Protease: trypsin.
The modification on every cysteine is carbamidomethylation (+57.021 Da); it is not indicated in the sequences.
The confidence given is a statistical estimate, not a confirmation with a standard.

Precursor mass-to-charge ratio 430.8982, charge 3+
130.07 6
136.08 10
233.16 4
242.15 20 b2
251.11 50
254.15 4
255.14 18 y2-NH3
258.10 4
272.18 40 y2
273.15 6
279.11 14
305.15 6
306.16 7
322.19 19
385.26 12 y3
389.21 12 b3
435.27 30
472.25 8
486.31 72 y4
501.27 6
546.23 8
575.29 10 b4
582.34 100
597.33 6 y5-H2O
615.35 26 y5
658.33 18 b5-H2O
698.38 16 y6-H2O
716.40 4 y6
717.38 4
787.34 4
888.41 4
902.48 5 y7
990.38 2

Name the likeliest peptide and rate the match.
LQFWTETLPR
P(correct): 99%